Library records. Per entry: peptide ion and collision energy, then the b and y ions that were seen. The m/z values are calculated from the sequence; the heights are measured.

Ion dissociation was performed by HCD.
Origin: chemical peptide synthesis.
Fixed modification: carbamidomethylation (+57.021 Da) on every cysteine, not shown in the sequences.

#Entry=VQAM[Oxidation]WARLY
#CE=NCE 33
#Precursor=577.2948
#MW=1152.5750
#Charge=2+
182.081 / 0.15 <y1>
228.134 / 0.63 <b2>
295.165 / 0.08 <y2>
299.171 / 0.22 <b3>
428.213 / 0.05 <y6^2>
430.216 / 0.04 <b7^2>
446.207 / 0.06 <b4>
451.266 / 0.22 <y3>
486.758 / 0.08 <b8^2>
522.303 / 0.34 <y4>
632.286 / 0.08 <b5>
708.383 / 0.62 <y5>
855.418 / 0.33 <y6>
859.424 / 0.04 <b7>
926.455 / 1.00 <y7>
1054.514 / 0.06 <y8>

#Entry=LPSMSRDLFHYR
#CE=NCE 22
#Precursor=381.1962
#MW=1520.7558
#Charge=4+
175.119 / 0.01 <y1>
211.144 / 0.01 <b2>
238.124 / 0.01 <y3^2>
311.658 / 0.01 <y4^2>
338.182 / 0.02 <y2>
365.189 / 0.01 <y8^3>
368.200 / 0.01 <y5^2>
394.192 / 0.01 <b7^2>
395.534 / 0.01 <b10^3>
408.870 / 0.01 <y9^3>
425.714 / 0.01 <y6^2>
437.880 / 0.15 <y10^3>
450.734 / 0.01 <b8^2>
470.231 / 1.00 <y11^3>
475.241 / 0.02 <y3>
503.764 / 0.01 <y7^2>
524.268 / 0.01 <b9^2>
547.281 / 0.02 <y8^2>
612.801 / 0.07 <y9^2>
622.310 / 0.01 <y4>
656.317 / 0.19 <y10^2>
735.394 / 0.01 <y5>
787.377 / 0.01 <b7>
850.421 / 0.01 <y6>

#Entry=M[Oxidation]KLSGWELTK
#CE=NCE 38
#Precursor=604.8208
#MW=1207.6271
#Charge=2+
147.113 / 0.50 <y1>
248.160 / 0.76 <y2>
276.138 / 0.65 <b2>
360.181 / 0.02 <b6^2>
361.245 / 0.55 <y3>
367.198 / 0.02 <y6^2>
389.222 / 0.35 <b3>
424.702 / 0.03 <b7^2>
476.254 / 0.04 <b4>
481.244 / 0.01 <b8^2>
490.287 / 0.27 <y4>
531.303 / 0.08 <y9^2>
533.275 / 0.03 <b5>
676.366 / 0.11 <y5>
719.354 / 0.10 <b6>
733.388 / 0.29 <y6>
820.420 / 1.00 <y7>
848.397 / 0.17 <b7>
933.504 / 0.75 <y8>
961.481 / 0.05 <b8>
1061.599 / 0.10 <y9>

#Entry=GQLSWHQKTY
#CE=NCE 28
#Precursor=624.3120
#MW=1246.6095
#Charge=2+
182.081 / 0.22 <y1>
186.087 / 1.00 <b2>
283.129 / 0.34 <y2>
299.171 / 0.21 <b3>
386.203 / 0.08 <b4>
411.224 / 0.14 <y3>
431.714 / 0.05 <y6^2>
475.230 / 0.11 <y7^2>
483.251 / 0.06 <b8^2>
531.772 / 0.33 <y8^2>
533.775 / 0.60 <b9^2>
676.341 / 0.30 <y5>
709.342 / 0.16 <b6>
837.400 / 0.14 <b7>
862.421 / 0.23 <y6>
949.453 / 0.52 <y7>
965.495 / 0.29 <b8>
1062.537 / 0.41 <y8>